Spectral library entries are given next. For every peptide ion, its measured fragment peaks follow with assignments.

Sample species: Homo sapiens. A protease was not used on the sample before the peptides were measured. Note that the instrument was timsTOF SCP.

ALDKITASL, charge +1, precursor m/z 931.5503
541.335:100% <b5> / 713.422:44% <b7> / 642.382:40% <b6> / 428.255:32% <b4> / 800.455:18% <b8> / 513.342:13% <a5> / 695.412:12% <b7-H2O> / 667.414:11% / 452.282:10% / 624.373:10% <b6-H2O>
529.301:9% / 523.322:9% <b5-H2O> / 632.407:8% <y6> / 244.129:7% <internal DK> / 226.122:7% / 694.369:6% / 686.432:5% / 277.158:5% / 504.289:5% / 517.167:5%
819.472:4% / 600.338:4% / 613.394:4% / 456.244:4% / 407.302:4% / 473.250:4% / 295.181:4% / 802.552:4% / 670.360:4% / 651.389:4%
913.540:4% <p-H2O> / 560.359:4% / 501.312:4% / 703.399:4% / 580.390:4% / 616.331:3% / 493.223:3% / 772.452:3% <a8> / 525.335:3% / 458.296:3%
496.333:3% / 343.234:3% <internal KIT> / 480.263:3% / 747.425:3% <y7> / 687.367:3% / 520.220:3% / 607.372:3% / 782.446:3% <b8-H2O> / 598.359:3% / 453.298:3%
329.220:3% / 331.160:3% / 493.278:3% / 472.241:3% / 541.270:2% / 463.177:2% / 426.317:2% / 601.239:2% / 898.528:2% / 209.093:2%
791.478:2% / 627.389:2% / 685.440:2% / 345.180:2%
ID confidence: 99%

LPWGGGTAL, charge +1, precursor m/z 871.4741
758.386:100% <y8> / 661.332:75% <y7> / 740.371:75% <b8> / 669.336:62% <b7> / 853.455:52% <p-H2O> / 397.227:32% <b3> / 530.242:25% / 475.250:21% <y6> / 454.250:19% <b4> / 568.290:19% <b6>
511.266:18% <b5> / 627.291:17% / 722.361:17% <b8-H2O> / 651.325:15% <b7-H2O> / 528.258:13% / 712.371:11% <a8> / 644.312:11% / 624.344:10% / 457.239:10% <y6-H2O> / 629.298:9%
540.298:9% <a6> / 853.362:9% / 538.240:9% / 599.293:8% / 284.141:7% <internal PW> / 641.341:7% <a7> / 341.135:6% / 694.366:6% / 464.238:6% / 836.447:6%
844.435:6% / 809.362:6% / 400.223:6% <y5-H2O> / 643.311:6% <y7-H2O> / 754.271:5% / 483.268:5% <a5> / 414.189:5% / 468.297:5% / 873.097:5% / 361.215:5% <y4>
673.984:5% / 564.248:5% / 726.399:4% / 555.225:4% / 273.128:4% / 698.358:4% / 455.235:4% / 500.281:4% / 678.402:4% / 852.345:4%
289.174:4% / 614.333:4% / 453.256:4% / 414.280:4% / 672.317:4% / 411.229:4% / 739.303:4% / 610.286:4% / 316.162:4% / 652.256:4%
587.267:4% / 546.140:4% / 339.122:4% / 854.191:4%
ID confidence: 99%

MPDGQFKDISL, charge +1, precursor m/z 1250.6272
1032.493:100% <b9> / 919.403:93% <b8> / 804.377:90% <b7> / 722.418:50% <y6> / 575.341:49% <y5> / 398.164:28% <internal PDGQ> / 676.282:26% <b6> / 546.241:22% / 907.502:21% <y8> / 648.285:20% <a6>
1021.522:18% / 512.182:18% <b5-NH3> / 529.205:17% <b5> / 901.449:17% / 576.280:16% / 1233.619:15% <p-NH3> / 504.283:15% <internal FKDI> / 502.230:14% / 601.294:13% / 786.376:12% <b7-H2O>
284.190:11% / 808.383:11% / 693.307:11% / 563.305:10% / 513.145:10% / 837.080:10% / 558.266:10% / 673.338:10% <internal PDGQFK> / 639.378:10% / 1171.649:9%
1006.511:9% / 373.155:9% / 644.244:9% / 606.280:9% / 726.374:9% / 857.373:9% / 891.421:9% <a8> / 600.277:8% / 787.641:8% / 896.371:8%
501.250:8% / 758.371:8% / 1296.808:8% / 902.379:8% <b8-NH3> / 942.516:8% / 513.229:8% / 229.107:8% <b2> / 941.454:8% / 1204.600:7% / 593.306:7%
624.307:7% / 723.412:7% <y6 13C> / 847.374:7% / 704.411:7% <y6-H2O> / 850.462:7% <y7> / 688.303:7% / 1119.519:7% <b10> / 300.099:7% / 403.166:7% / 330.104:6%
328.159:6% / 710.271:6% / 689.358:6% / 469.221:6%
ID confidence: 99%

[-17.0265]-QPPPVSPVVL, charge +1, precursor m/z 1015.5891
589.301:100% <b6> / 363.206:68% / 381.218:62% <internal PPVS> / 571.289:60% <b6-H2O> / 502.266:59% <b5> / 474.273:46% <a5> / 676.405:46% / 785.426:38% <b8> / 427.294:35% <y4> / 294.186:35% <internal PPV>
807.503:33% <y8> / 266.188:28% / 577.334:28% <internal PPVSPV> / 353.221:26% / 514.324:22% <y5> / 668.352:20% <b7-H2O> / 306.150:15% <b3> / 382.227:15% <internal PPVS 13C> / 855.427:15% / 549.341:14%
714.344:12% / 954.493:12% / 686.355:9% <b7> / 669.344:8% <b7-H2O 13C> / 688.323:8% / 997.472:8% / 284.163:7% <internal PVS> / 554.283:7% / 893.500:7% / 970.520:7%
340.227:7% / 710.381:7% / 497.302:7% / 972.522:6% / 827.439:6% / 376.188:6% / 769.436:6% / 879.481:6% / 566.250:6% / 756.365:5%
962.514:5% / 926.500:5% / 1017.590:5% / 529.259:5% / 816.335:5% / 325.119:5% / 517.100:5% / 658.401:5% / 739.410:5% / 403.197:5% <b4>
943.511:5% / 700.406:5% / 446.205:4% / 558.322:4% / 588.211:4% / 516.278:4% / 790.492:4% / 999.537:4% / 931.207:4% / 533.296:4%
767.402:4% <b8-H2O> / 481.300:4% / 478.300:4% / 425.164:4%
ID confidence: 99%

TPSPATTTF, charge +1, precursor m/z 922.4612
637.317:100% <y6> / 924.471:62% / 724.348:36% <y7> / 454.232:30% <b5> / 555.278:29% <b6> / 757.377:27% <b8> / 904.457:26% <p-H2O> / 821.403:21% <y8> / 620.308:20% / 656.328:17% <b7>
537.268:16% <b6-H2O> / 893.493:13% / 706.351:13% <y7-H2O> / 739.355:11% <b8-H2O> / 436.218:11% <b5-H2O> / 472.240:10% <internal PATTT> / 721.361:10% / 594.314:9% / 286.143:8% <b3> / 256.134:7% <internal SPA>
427.225:7% / 886.426:7% / 785.374:7% / 763.319:7% / 469.232:7% <y4> / 877.404:6% / 906.408:6% / 894.417:5% / 362.189:5% / 720.312:5%
512.240:5% / 530.223:5% / 611.299:5% / 440.217:5% / 601.308:5% / 353.180:5% <internal PSPA> / 729.333:4% / 357.186:4% / 648.289:4% / 610.316:4%
878.543:4% / 677.271:4% / 576.292:4% / 903.441:4% / 754.420:4% / 803.397:4% <y8-H2O> / 514.253:4% / 790.335:4% / 383.194:4% <b4> / 428.206:4%
532.258:4% / 560.223:4% / 629.334:4% / 483.236:4% / 713.360:3% / 404.204:3% / 849.381:3% / 350.160:3% / 372.200:3% / 238.119:3% <internal SPA-H2O>
397.188:3% / 527.286:3% <a6> / 738.320:3% / 426.240:3% <a5>
ID confidence: 99%